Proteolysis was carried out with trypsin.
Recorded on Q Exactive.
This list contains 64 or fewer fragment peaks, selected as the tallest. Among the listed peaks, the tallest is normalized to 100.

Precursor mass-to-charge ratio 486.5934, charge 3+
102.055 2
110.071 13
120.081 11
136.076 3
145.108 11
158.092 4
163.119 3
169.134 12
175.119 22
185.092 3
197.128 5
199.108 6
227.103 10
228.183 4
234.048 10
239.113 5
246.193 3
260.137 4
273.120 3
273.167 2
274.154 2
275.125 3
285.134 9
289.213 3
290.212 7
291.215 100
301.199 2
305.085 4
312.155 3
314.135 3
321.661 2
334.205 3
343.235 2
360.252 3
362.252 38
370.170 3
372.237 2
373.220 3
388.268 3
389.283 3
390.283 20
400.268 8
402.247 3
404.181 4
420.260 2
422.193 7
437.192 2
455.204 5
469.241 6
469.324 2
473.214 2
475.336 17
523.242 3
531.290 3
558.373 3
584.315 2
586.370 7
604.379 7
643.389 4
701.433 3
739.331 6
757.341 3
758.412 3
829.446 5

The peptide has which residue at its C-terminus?
K, that is, lysine.

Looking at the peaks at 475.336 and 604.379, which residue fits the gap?
It works out to 129.043, which fits glutamate (E) (residue mass 129.043).

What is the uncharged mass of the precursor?
M = (m/z − 1.00728) × 3 = 1456.758 Da.

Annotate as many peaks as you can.
291.22 y1 +K[+144.1021], 362.25 y2 +A, 475.34 y3 +I, 604.38 y4 +E, 701.43 y5 +P, 285.13 b2 +FH, 422.19 b3 +H, 523.24 b4 +T, 757.34 b6 +FS, 586.37 y4-H2O, 404.18 b3-H2O, 739.33 b6-H2O, 370.17 b6-H2O 2+, 185.09 int(SP), 199.11 int(PE-CO), 227.10 int(PE), 239.11 int(HT), 275.13 int(HH), 314.14 int(SPE), 473.21 int(HTFS), 102.06 imm. E, 110.07 imm. H, 120.08 imm. F, 145.11 whole tag

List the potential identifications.
FHHTFSPEIAK[+144.1021]
Assignment confidence: high, 99%

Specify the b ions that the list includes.
b2, b3, b4 and b6.